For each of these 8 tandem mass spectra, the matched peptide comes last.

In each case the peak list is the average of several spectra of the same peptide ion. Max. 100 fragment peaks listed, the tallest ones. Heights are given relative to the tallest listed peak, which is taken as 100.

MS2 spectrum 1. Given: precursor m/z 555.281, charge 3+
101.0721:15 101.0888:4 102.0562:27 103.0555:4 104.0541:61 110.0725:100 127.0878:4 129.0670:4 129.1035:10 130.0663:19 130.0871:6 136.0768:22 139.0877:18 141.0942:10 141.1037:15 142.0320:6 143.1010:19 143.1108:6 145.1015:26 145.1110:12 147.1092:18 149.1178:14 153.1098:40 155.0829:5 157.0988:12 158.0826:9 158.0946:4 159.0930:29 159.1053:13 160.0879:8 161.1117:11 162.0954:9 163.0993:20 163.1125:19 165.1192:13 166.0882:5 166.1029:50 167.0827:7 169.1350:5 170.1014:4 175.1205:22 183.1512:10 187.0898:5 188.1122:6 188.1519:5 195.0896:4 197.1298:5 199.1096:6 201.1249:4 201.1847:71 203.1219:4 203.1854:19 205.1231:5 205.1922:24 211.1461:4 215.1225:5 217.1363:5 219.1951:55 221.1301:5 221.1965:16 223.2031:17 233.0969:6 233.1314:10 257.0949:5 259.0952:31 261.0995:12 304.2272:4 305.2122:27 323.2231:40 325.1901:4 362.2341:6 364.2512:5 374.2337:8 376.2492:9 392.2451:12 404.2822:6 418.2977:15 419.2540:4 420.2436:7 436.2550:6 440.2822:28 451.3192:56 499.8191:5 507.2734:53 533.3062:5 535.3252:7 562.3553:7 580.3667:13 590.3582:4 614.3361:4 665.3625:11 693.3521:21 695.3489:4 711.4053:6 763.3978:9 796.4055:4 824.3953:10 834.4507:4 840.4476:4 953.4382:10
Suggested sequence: [iTRAQ8plex]-SDWMEMEK[iTRAQ8plex] (0.99)
Ions assigned: 102.0562 immonium E; 104.0541 immonium M; 159.0930 immonium W; 305.2122 tag ion; 364.2512 a1; 392.2451 b1; 451.3192 y1; 507.2734 b2; 562.3553 y2-H2O; 580.3667 y2; 665.3625 a3; 693.3521 b3; 711.4053 y3; 796.4055 a4; 824.3953 b4; 840.4476 y4; 953.4382 b5

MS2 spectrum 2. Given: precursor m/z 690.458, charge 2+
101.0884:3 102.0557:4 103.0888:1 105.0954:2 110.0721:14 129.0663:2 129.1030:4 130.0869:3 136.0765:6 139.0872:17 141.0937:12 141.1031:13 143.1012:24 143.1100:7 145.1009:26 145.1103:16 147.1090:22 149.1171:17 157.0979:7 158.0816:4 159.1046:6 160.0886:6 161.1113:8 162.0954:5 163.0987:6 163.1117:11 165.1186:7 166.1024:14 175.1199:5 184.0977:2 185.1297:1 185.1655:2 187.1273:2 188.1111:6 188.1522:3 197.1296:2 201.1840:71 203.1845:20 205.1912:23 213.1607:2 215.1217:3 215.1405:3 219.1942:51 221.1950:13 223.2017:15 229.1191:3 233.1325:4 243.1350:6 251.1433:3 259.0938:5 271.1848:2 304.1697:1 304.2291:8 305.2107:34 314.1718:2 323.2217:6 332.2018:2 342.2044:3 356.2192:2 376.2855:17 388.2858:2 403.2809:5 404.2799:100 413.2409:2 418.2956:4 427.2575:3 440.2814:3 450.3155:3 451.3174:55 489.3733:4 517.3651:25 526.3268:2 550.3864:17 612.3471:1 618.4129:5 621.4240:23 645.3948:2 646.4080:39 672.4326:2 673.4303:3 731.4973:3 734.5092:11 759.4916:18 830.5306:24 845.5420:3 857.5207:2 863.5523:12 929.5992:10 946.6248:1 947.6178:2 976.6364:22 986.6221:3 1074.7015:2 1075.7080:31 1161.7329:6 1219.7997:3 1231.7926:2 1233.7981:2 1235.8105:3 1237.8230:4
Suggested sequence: [iTRAQ8plex]-VIEIAVK[iTRAQ8plex] (0.99)
Ions assigned: 102.0557 immonium E; 305.2107 tag ion; 314.1718 internal EIA; 356.2192 internal IEI; 376.2855 a1; 404.2799 b1; 413.2409 internal EIAV; 427.2575 internal IEIA; 451.3174 y1; 489.3733 a2; 517.3651 b2; 550.3864 y2; 618.4129 a3; 621.4240 y3; 646.4080 b3; 731.4973 a4; 734.5092 y4; 759.4916 b4; 830.5306 b5; 845.5420 y5-H2O; 863.5523 y5; 929.5992 b6; 976.6364 y6

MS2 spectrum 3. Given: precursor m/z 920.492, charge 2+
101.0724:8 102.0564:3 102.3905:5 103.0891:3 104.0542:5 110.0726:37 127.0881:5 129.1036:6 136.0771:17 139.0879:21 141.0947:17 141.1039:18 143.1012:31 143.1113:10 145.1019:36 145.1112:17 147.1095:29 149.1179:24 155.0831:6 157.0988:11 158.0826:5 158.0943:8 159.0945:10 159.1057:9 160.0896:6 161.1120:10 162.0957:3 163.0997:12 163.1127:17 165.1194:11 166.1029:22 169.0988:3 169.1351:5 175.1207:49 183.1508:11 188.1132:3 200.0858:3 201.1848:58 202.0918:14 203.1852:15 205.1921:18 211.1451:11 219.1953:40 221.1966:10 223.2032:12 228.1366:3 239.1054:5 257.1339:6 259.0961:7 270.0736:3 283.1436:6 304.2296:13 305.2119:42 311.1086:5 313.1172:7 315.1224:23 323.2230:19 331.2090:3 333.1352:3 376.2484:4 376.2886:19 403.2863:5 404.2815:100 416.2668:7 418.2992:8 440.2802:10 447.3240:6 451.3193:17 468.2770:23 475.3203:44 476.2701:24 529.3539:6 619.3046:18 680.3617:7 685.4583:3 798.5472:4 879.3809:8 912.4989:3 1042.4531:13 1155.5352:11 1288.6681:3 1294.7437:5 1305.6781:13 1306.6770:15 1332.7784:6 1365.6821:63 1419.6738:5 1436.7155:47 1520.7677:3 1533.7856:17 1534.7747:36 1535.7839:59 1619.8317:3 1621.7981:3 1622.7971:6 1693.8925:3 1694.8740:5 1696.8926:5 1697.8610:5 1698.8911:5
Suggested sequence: [iTRAQ8plex]-VAPILYMEGAC[Carbamidomethyl]GVR (0.99)
Ions assigned: 102.0564 immonium E; 104.0542 immonium M; 136.0771 immonium Y; 158.0943 y1-NH3; 175.1207 y1; 305.2119 tag ion; 331.2090 y3; 376.2886 a1; 404.2815 b1; 447.3240 a2; 475.3203 b2; 619.3046 y6; 685.4583 b4; 798.5472 b5; 879.3809 y8; 1042.4531 y9; 1155.5352 y10; 1365.6821 y12; 1419.6738 y13-NH3; 1436.7155 y13

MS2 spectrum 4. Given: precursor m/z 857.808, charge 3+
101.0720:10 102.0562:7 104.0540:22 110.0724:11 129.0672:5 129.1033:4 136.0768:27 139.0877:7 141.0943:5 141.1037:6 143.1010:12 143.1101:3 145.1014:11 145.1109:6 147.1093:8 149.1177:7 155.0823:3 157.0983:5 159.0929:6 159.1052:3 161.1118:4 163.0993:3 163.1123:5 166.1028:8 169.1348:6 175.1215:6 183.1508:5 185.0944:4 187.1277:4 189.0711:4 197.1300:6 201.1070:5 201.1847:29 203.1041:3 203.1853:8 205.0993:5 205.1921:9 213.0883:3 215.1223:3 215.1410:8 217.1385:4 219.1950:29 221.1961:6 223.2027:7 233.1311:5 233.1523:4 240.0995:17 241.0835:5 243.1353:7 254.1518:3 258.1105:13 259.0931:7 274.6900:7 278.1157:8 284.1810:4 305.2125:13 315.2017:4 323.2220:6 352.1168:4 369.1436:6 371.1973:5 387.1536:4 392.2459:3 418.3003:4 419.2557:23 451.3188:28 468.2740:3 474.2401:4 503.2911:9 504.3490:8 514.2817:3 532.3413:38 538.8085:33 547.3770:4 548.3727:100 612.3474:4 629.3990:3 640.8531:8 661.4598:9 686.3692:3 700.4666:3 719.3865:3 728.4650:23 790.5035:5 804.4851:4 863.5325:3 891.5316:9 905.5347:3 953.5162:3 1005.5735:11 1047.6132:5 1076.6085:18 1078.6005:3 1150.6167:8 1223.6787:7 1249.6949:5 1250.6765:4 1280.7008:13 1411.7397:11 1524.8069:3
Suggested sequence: [iTRAQ8plex]-NLPVYNAFGMIEQEIPK[iTRAQ8plex] (0.99)
Ions assigned: 101.0720 immonium Q; 102.0562 immonium E; 104.0540 immonium M; 136.0768 immonium Y; 169.1348 internal PV-CO; 189.0711 internal GM; 197.1300 internal PV; 205.0993 internal FG; 215.1410 internal IE-CO; 240.0995 internal EQ-H2O; 243.1353 internal IE; 258.1105 internal EQ; 274.6900 y2(2+); 278.1157 internal YN; 305.2125 tag ion; 369.1436 internal EQE-H2O; 371.1973 internal IEQ; 387.1536 internal EQE; 419.2557 b1; 451.3188 y1; 474.2401 internal PVYN; 504.3490 a2; 532.3413 b2; 548.3727 y2; 629.3990 b3; 661.4598 y3; 700.4666 a4; 728.4650 b4; 790.5035 y4; 863.5325 a5; 891.5316 b5; 1005.5735 b6; 1047.6132 y6; 1076.6085 b7; 1223.6787 b8; 1280.7008 b9; 1411.7397 b10

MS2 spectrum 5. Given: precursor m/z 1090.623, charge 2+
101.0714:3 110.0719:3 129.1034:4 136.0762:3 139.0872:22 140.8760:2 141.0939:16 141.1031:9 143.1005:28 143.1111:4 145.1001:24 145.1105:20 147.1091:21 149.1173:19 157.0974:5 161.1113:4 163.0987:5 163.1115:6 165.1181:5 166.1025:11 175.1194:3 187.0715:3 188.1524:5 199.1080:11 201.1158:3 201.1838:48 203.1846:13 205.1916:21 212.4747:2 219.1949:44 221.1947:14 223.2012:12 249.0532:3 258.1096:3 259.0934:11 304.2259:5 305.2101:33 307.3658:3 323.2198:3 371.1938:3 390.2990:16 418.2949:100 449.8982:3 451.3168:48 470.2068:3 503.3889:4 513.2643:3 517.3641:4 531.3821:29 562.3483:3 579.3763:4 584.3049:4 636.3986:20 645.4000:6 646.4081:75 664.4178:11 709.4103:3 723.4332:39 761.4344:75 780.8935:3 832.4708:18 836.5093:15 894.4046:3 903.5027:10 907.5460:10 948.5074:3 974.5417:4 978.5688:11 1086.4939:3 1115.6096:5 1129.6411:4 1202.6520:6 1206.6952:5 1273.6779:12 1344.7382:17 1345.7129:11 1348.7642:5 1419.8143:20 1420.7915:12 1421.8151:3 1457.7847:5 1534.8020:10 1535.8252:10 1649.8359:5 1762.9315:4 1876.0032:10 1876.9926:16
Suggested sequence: [iTRAQ8plex]-LLDN[Deamidated]AAADLAAISGQK[iTRAQ8plex] (0.99)
Ions assigned: 101.0714 immonium Q; 187.0715 internal N[Deamidated]A; 258.1096 internal N[Deamidated]AA; 305.2101 tag ion; 371.1938 internal AADL; 390.2990 a1; 418.2949 b1; 451.3168 y1; 503.3889 a2; 531.3821 b2; 562.3483 y2-NH3; 579.3763 y2; 636.3986 y3; 646.4081 b3; 723.4332 y4; 761.4344 b4; 832.4708 b5; 836.5093 y5; 903.5027 b6; 907.5460 y6; 974.5417 b7; 978.5688 y7; 1202.6520 b9; 1206.6952 y9; 1273.6779 b10; 1344.7382 b11; 1348.7642 y11; 1419.8143 y12; 1457.7847 b12; 1534.8020 y13; 1535.8252 y13+i; 1649.8359 y14; 1762.9315 y15

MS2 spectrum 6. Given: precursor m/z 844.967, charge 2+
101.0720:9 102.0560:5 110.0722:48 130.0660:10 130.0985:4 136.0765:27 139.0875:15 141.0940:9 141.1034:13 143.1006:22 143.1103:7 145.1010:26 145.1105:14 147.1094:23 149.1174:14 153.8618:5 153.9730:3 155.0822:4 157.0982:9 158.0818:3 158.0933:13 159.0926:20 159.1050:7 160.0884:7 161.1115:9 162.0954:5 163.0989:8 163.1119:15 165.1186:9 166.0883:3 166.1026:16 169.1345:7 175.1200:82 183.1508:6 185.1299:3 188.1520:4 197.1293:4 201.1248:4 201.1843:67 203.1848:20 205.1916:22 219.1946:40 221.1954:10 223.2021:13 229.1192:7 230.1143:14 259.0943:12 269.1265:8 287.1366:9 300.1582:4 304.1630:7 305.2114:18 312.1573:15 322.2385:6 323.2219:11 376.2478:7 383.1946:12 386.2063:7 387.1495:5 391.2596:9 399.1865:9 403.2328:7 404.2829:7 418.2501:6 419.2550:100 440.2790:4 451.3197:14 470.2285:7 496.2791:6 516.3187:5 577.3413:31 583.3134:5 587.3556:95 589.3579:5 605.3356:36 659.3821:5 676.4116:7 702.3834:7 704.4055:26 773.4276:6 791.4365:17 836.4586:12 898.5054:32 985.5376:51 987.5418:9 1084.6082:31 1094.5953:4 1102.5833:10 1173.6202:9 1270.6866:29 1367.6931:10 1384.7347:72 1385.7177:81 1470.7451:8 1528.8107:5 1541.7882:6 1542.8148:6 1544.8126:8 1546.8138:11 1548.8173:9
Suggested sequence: [iTRAQ8plex]-NWVSPVDAIVER (0.99)
Ions assigned: 102.0560 immonium E; 158.0933 y1-NH3; 159.0926 immonium W; 169.1345 internal PV-CO; 175.1200 y1; 185.1299 internal AI; 197.1293 internal PV; 201.1248 internal VE-CO; 229.1192 internal VE; 287.1366 y2-NH3; 300.1582 internal DAI; 304.1630 y2; 305.2114 tag ion; 312.1573 internal PVD; 383.1946 internal PVDA; 386.2063 y3-NH3; 391.2596 a1; 399.1865 internal SPVD; 403.2328 y3; 419.2550 b1; 496.2791 internal PVDAI; 516.3187 y4; 577.3413 a2; 587.3556 y5; 605.3356 b2; 676.4116 a3; 702.3834 y6; 704.4055 b3; 773.4276 b4-H2O; 791.4365 b4; 836.4586 precursor-NH3(2+); 898.5054 y8; 985.5376 y9; 1084.6082 y10; 1102.5833 b7; 1173.6202 b8; 1270.6866 y11

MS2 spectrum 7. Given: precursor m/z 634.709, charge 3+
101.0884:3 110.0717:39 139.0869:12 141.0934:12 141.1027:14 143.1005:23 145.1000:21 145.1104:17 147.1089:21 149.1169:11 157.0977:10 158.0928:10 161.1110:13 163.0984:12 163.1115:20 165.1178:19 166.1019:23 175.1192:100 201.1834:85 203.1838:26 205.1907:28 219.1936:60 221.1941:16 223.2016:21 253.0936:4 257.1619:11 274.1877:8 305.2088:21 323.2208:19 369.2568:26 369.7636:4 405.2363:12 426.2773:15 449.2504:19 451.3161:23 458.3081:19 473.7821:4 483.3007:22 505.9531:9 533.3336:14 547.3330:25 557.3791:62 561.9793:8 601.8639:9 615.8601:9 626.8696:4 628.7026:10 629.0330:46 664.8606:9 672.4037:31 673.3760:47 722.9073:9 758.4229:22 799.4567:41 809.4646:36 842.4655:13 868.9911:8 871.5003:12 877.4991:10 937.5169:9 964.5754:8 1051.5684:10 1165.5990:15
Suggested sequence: [iTRAQ8plex]-K[iTRAQ8plex]NNQHDVAIVR (0.99)
Ions assigned: 110.0717 immonium H; 158.0928 y1-NH3; 175.1192 y1; 253.0936 internal HD; 257.1619 y2-NH3; 274.1877 y2; 305.2088 tag ion; 369.2568 b1(2+); 369.7636 b1(2+)+i; 405.2363 y7(2+); 426.2773 b2(2+); 458.3081 y4; 483.3007 b3(2+); 547.3330 b4(2+); 557.3791 y5; 615.8601 b5(2+); 628.7026 precursor-H2O(3+); 629.0330 precursor-NH3(3+); 664.8606 b6-NH3(2+); 672.4037 y6; 673.3760 b6(2+); 722.9073 b7(2+); 758.4229 b8(2+); 809.4646 y7; 937.5169 y8; 1051.5684 y9; 1165.5990 y10

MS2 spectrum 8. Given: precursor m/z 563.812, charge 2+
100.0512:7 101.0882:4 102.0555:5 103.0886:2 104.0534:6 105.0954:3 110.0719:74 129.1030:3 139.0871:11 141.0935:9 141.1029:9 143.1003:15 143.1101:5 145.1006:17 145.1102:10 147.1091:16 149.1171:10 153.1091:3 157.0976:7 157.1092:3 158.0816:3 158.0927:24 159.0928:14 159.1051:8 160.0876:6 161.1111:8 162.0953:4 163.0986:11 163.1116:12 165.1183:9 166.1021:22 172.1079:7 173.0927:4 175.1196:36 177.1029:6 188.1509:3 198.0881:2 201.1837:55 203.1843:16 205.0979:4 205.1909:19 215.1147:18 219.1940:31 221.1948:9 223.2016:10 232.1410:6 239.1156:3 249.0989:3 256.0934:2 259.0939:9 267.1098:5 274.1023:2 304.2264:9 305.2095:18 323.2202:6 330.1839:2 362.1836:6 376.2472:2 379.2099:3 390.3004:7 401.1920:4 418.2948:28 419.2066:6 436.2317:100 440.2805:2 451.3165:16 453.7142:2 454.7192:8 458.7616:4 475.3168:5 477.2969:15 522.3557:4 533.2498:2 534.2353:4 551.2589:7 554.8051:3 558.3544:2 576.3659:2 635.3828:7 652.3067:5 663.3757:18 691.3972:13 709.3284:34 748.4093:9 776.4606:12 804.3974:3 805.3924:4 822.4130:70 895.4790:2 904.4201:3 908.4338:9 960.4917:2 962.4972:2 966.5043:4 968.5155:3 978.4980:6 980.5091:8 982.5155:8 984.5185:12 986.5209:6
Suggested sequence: [iTRAQ8plex]-LGTDGFGR (0.99)
Ions assigned: 157.1092 y1-H2O; 158.0927 y1-NH3; 175.1196 y1; 215.1147 y2-NH3; 232.1410 y2; 256.0934 internal GTD-H2O; 274.1023 internal GTD; 305.2095 tag ion; 362.1836 y3-NH3; 379.2099 y3; 390.3004 a1; 418.2948 b1; 419.2066 y4-NH3; 436.2317 y4; 475.3168 b2; 533.2498 y5-H2O; 534.2353 y5-NH3; 551.2589 y5; 554.8051 precursor-H2O(2+); 558.3544 b3-H2O; 576.3659 b3; 652.3067 y6; 691.3972 b4; 709.3284 y7; 748.4093 b5; 895.4790 b6

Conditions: Biological source: Escherichia coli. Fragmentation type: HCD.